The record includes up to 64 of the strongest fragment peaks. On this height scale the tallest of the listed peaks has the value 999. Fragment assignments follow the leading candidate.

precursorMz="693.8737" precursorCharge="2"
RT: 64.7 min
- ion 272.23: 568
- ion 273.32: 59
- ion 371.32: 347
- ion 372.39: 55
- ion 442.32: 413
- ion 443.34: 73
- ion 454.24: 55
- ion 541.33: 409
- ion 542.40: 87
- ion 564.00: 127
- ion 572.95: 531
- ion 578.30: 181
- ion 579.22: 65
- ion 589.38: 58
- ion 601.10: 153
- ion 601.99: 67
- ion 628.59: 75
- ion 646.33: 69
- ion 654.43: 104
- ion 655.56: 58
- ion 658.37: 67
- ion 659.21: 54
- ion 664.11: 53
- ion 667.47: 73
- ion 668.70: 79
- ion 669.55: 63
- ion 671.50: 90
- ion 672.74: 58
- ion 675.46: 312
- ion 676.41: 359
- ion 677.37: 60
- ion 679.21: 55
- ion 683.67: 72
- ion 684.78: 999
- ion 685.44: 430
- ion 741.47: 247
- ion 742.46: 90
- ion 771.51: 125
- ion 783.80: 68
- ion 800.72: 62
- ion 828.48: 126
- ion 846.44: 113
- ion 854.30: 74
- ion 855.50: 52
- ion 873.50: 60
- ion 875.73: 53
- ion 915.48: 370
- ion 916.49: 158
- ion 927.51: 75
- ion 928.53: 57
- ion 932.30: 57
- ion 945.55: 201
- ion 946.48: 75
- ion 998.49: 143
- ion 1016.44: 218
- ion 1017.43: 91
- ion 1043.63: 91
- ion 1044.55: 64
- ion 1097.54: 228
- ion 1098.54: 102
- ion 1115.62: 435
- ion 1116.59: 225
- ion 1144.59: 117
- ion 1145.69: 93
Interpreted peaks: {"y2": 272.23, "y3": 371.32, "y4": 442.32, "y5": 541.33, "y6": 654.43, "y7": 741.47, "y8": 915.48, "y9": 1043.63, "y10": 1144.59, "y10++": 572.95, "b5": 646.33, "b7": 846.44, "b8": 945.55, "b9": 1016.44, "b10": 1115.62, "y10-H2O++": 564.00, "b4-H2O": 454.24, "b7-H2O": 828.48, "b8-H2O": 927.51, "b9-H2O": 998.49, "b10-H2O": 1097.54, "precursor-H2O++": 684.78, "y3 isotope": 372.39, "y4 isotope": 443.34, "y5 isotope": 542.40, "y6 isotope": 655.56, "y7 isotope": 742.46, "y8 isotope": 916.49, "b8 isotope": 946.48, "b9 isotope": 1017.43, "y9 isotope": 1044.55, "b10 isotope": 1116.59, "y10 isotope": 1145.69}
Putative IDs:
  IETQC(pam)SIVAVPR [highly likely]
Calculated mass: 1385.7337 Da
Mass error: -0.6 ppm
Explained intensity: 69%
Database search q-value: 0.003
Residues whose order the peaks leave open: I1-E2, P11-R12

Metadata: Species: Magallana gigas. Protease used: trypsin. Fragmentation = CID. Fragment masses are of low resolution, good to about 0.5 m/z.